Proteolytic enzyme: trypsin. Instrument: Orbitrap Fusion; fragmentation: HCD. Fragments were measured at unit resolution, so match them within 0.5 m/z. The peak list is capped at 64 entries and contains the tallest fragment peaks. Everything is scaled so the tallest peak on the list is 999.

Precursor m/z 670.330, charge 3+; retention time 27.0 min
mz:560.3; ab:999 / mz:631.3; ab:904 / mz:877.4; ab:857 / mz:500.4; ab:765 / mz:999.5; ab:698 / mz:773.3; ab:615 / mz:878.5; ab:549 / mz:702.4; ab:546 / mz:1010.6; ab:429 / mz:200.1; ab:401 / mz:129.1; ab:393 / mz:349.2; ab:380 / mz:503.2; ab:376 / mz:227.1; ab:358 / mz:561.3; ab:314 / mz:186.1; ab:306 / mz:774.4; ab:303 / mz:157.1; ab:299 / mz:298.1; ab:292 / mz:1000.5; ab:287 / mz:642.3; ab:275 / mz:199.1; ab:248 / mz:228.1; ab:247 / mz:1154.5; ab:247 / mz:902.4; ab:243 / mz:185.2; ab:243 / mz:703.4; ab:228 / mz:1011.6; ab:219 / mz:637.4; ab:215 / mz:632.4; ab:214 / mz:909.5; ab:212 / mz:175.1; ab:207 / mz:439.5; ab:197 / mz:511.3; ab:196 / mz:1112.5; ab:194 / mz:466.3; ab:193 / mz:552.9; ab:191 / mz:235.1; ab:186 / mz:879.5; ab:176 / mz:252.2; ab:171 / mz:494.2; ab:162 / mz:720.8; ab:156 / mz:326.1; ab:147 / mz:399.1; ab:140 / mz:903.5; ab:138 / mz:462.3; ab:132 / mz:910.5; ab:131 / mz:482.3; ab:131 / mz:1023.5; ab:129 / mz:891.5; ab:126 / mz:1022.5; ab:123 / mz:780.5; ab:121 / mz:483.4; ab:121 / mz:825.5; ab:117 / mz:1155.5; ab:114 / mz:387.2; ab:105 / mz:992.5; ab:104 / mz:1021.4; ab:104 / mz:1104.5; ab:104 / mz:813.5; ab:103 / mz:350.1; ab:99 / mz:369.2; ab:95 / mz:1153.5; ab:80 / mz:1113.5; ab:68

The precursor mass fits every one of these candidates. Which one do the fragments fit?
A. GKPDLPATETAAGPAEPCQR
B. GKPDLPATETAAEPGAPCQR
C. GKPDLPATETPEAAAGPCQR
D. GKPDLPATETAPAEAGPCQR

C fits best. b and y ions matched: 13 for A, 12 for B, 17 for C and 13 for D.

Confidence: 99%
Marked peaks: 157.1 = y1-H2O, 175.1 = y1, 186.1 = b2, 252.2 = y4²⁺, 387.2 = y8²⁺, 494.2 = b5-NH3, 500.4 = y10²⁺, 503.2 = y4, 511.3 = b5, 560.3 = y5, 561.3 = y5 isotope, 631.3 = y6, 632.4 = y6 isotope, 702.4 = y7, 703.4 = y7 isotope, 773.3 = y8, 774.4 = y8 isotope, 780.5 = b8, 891.5 = b9-H2O, 902.4 = y9, 903.5 = y9 isotope, 909.5 = b9, 910.5 = b9 isotope, 992.5 = b10-H2O, 999.5 = y10, 1000.5 = y10 isotope, 1010.6 = b10, 1011.6 = b10 isotope